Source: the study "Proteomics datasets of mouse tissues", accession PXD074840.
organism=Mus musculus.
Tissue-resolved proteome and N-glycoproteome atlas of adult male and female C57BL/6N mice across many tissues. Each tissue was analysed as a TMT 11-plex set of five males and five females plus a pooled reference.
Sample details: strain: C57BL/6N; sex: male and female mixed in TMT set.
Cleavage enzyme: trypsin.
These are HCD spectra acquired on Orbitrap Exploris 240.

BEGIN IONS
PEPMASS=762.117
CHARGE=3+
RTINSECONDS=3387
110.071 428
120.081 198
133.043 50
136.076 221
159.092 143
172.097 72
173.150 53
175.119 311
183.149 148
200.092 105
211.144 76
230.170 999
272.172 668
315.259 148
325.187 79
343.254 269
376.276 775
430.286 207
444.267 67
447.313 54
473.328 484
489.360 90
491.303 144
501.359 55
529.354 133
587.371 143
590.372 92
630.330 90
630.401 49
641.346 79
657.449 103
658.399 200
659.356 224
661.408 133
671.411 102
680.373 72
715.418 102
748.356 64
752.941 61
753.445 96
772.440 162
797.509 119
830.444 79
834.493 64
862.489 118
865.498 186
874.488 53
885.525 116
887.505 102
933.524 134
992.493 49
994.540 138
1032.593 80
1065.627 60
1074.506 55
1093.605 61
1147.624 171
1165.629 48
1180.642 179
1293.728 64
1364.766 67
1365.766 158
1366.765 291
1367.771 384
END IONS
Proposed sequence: (tmt)-GDLDISIPK(tmt)PEGDLK(tmt)
Probability correct: 99%
Calculated mass: 2283.3294 Da
Intensity explained: 25%
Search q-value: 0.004
Species: Mus musculus
Stretches of unproven order: G1-L3, I5-S6, P8-K9, P10-E11, G12-D13
Ion assignments: 230.170 [intact tag]; 376.276 [y1]; 489.360 [y2]; 630.330 [b4]; 661.408 [y4]; 671.411 [y8²⁺]; 772.440 [y5-H2O]; 830.444 [b6]; 885.525 [y12²⁺]; 887.505 [y6]
Apparently also in the isolation window: (tmt)-LSVEGFAVDK(tmt), charge 2, m/z 761.95; its peaks: 430.286 [b2]; 491.303 [y2]; 529.354 [b3]; 590.372 [y3]; 658.399 [b4]; 715.418 [b5]; 862.489 [b6]; 865.498 [y6]; 933.524 [b7]; 994.540 [y7]; 1032.593 [b8]; 1093.605 [y8]; 1147.624 [b9]; 1180.642 [y9]